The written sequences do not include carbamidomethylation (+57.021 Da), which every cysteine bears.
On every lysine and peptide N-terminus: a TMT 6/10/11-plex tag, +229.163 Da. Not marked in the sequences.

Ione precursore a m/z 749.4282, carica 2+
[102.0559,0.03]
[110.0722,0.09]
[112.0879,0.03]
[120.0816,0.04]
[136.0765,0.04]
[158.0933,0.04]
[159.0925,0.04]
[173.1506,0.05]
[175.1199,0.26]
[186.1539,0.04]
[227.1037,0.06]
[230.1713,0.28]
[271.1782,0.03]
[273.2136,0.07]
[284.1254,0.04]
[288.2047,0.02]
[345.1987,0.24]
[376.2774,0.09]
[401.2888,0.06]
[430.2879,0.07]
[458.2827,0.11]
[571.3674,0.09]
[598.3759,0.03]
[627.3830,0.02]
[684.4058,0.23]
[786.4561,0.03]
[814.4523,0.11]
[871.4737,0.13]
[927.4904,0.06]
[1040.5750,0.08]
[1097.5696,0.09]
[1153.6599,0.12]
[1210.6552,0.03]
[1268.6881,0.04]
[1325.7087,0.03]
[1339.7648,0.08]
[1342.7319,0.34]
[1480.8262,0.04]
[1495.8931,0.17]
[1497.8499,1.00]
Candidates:
  DILNEGPEILR (prob. 99%)
Mods: only the fixed ones; Chemical formula: C63[13C]4H113N16[15N]O21; Calculated mass: 1496.8401 Da; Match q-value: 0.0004
Interpreted peaks:
ion	m/z
imm. E	102.0559
imm. R-NH3	112.0879
y1-NH3	158.0933
y1	175.1199
internal PE	227.1037
whole tag	230.1713
y2-NH3	271.1782
internal EGP	284.1254
y2	288.2047
b1	345.1987
y3	401.2888
a2	430.2879
b2	458.2827
b3	571.3674
y5	627.3830
y6	684.4058
a5	786.4561
b5	814.4523
b6	871.4737
y8	927.4904
y9	1040.5750
b8	1097.5696
y10	1153.6599
b9	1210.6552
prec	1497.8499

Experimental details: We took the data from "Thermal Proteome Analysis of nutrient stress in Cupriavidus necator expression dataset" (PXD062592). Taxon: Cupriavidus necator H16. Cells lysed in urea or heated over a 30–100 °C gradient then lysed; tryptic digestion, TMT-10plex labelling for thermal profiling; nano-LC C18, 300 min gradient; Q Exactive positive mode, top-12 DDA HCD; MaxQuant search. Sample details: strain: H16; material: cells. Digestion: trypsin. Source instrument: Q Exactive. Note that fragments of known charge are reported as if singly charged.